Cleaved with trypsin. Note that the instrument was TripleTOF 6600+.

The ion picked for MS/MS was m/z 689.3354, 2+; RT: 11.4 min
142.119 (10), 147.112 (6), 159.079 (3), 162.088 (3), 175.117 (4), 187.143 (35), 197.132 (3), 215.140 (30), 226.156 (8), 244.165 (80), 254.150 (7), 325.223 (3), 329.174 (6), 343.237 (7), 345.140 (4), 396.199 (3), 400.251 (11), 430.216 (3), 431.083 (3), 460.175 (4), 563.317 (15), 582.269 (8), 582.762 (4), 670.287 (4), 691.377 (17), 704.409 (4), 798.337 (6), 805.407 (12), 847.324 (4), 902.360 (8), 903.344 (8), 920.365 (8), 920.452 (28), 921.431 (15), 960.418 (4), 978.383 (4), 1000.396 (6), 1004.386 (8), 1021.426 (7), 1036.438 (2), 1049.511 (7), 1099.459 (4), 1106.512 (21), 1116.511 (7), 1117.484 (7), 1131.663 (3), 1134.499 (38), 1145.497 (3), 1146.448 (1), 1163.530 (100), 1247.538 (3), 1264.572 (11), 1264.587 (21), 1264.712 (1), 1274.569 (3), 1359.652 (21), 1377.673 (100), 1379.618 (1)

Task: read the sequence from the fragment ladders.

A neutral mass of 1376.656 Da follows from the precursor at m/z 689.3354 with charge 2+.

y series from the C-terminal end, starting value H2O + H+ (19.018):
y1 147.112: +128.094 = K
y2 244.165: +97.053 = P
y3 343.237: +99.072 = V
y4 400.251: +57.014 = G
y5 563.317: +163.066 = Y
y6 691.377: +128.060 = Q
y7 805.407: +114.030 = N
y8 920.452: +115.045 = D
y? 1106.512: +186.060 = possibly W, or A + D, or E + G
y? 1163.530: +57.018 = G
y? 1264.587: +101.057 = T
Last y ion to whole peptide (MH+): 113.08 = L/I

b series, reading in from the N-terminus, initial value a proton (1.007):
b2 215.140: +214.133 = possibly L/I + T
b? 1134.499: +919.359 = a gap (residues unknown)
MH+ minus water minus the last b ion: 225.15 = possibly K + P

These singly charged ions give only part of the sequence: LTG<186.060>DNQYGVPK. L = Leu or Ile.

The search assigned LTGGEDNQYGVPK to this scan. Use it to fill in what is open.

GE weighs 186.064, for the gap of 186.060.
The peptide's calculated mass is 1376.657 Da.

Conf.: near certain
Assigned peaks: 147.112 (y1); 187.143 (a2); 197.132 (b2-H2O); 215.140 (b2); 226.156 (y2-H2O); 244.165 (y2); 254.150 (b3-H2O); 325.223 (y3-H2O); 343.237 (y3); 345.140 (int. TGGE); 400.251 (y4); 563.317 (y5); 582.269 (y11(2+)); 691.377 (y6); 798.337 (b8-NH3); 805.407 (y7); 920.452 (y8); 960.418 (b9-H2O); 1106.512 (y10); 1116.511 (b11-H2O); 1117.484 (b11-NH3); 1134.499 (b11); 1163.530 (y11); 1247.538 (y12-NH3); 1264.587 (y12)